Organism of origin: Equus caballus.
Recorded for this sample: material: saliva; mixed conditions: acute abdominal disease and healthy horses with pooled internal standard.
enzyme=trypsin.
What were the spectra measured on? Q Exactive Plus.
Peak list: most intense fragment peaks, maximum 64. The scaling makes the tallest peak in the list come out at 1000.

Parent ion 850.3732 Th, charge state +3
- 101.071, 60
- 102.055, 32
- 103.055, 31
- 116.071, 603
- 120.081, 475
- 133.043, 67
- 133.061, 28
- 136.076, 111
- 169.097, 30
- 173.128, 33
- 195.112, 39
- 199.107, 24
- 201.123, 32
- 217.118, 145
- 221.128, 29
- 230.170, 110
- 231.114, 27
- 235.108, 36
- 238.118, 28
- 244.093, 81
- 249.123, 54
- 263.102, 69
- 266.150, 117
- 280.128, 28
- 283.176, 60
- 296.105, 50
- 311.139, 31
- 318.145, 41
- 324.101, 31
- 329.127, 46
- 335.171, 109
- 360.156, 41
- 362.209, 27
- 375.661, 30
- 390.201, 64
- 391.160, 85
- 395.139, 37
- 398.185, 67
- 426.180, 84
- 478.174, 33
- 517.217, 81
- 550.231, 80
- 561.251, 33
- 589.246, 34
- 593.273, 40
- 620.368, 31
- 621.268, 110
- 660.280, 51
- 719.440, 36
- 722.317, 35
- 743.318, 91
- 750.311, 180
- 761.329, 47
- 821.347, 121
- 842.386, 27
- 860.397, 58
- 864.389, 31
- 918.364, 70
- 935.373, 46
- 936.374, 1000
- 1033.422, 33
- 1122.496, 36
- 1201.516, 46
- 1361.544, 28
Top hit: [TMT6plex]-C[Carbamidomethyl]C[Carbamidomethyl]AEADPPAC[Carbamidomethyl]YATVFDQFTP
Posterior probability: 0.99
Theoretical neutral mass: 2548.0912 Da | Error: +2.6 ppm | Explained intensity: 81% | Bonds covered: 11 of 19 | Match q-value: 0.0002 | Protein match: Albumin (ALB, A0A3Q2I2E9) | Residues: 420-439 | Observed mass: 2548.098 Da | Peptide ends: one end was not made by the enzyme
What each peak is:
- 101.071, 60 "immonium Q"
- 102.055, 32 "immonium E"
- 103.055, 31 "none"
- 116.071, 603 "y(1)"
- 120.081, 475 "immonium F"
- 133.043, 67 "immonium C(cam)"
- 133.061, 28 "none"
- 136.076, 111 "immonium Y"
- 169.097, 30 "int(PA)"
- 173.128, 33 "int(TV-CO)"
- 195.112, 39 "int(PP)"
- 199.107, 24 "y(2)-H2O"
- 201.123, 32 "int(TV)"
- 217.118, 145 "y(2)"
- 221.128, 29 "int(FT-CO)"
- 230.170, 110 "intact tag"
- 231.114, 27 "int(FT-H2O)"
- 235.108, 36 "int(YA)"
- 238.118, 28 "none"
- 244.093, 81 "int(DQ)"
- 249.123, 54 "int(FT)"
- 263.102, 69 "int(FD)"
- 266.150, 117 "int(PPA)"
- 280.128, 28 "none"
- 283.176, 60 "none"
- 296.105, 50 "int(C[Carbamidomethyl]Y-CO)"
- 311.139, 31 "none"
- 318.145, 41 "none"
- 324.101, 31 "int(C[Carbamidomethyl]Y)"
- 329.127, 46 "int(PAC[Carbamidomethyl])"
- 335.171, 109 "none"
- 360.156, 41 "none"
- 362.209, 27 "a(1)"
- 375.661, 30 "none"
- 390.201, 64 "b(1)"
- 391.160, 85 "int(FDQ)"
- 395.139, 37 "int(AC[Carbamidomethyl]Y)"
- 398.185, 67 "none"
- 426.180, 84 "int(PPAC[Carbamidomethyl])"
- 478.174, 33 "none"
- 517.217, 81 "none"
- 550.231, 80 "b(2)"
- 561.251, 33 "none"
- 589.246, 34 "int(PPAC[Carbamidomethyl]Y)"
- 593.273, 40 "a(3)"
- 620.368, 31 "none"
- 621.268, 110 "b(3)"
- 660.280, 51 "int(PPAC[Carbamidomethyl]YA)"
- 719.440, 36 "none"
- 722.317, 35 "a(4)"
- 743.318, 91 "none"
- 750.311, 180 "b(4)"
- 761.329, 47 "none"
- 821.347, 121 "b(5)"
- 842.386, 27 "none"
- 860.397, 58 "none"
- 864.389, 31 "none"
- 918.364, 70 "b(6)-H2O"
- 935.373, 46 "none"
- 936.374, 1000 "b(6)"
- 1033.422, 33 "b(7)"
- 1122.496, 36 "none"
- 1201.516, 46 "b(9)"
- 1361.544, 28 "b(10)"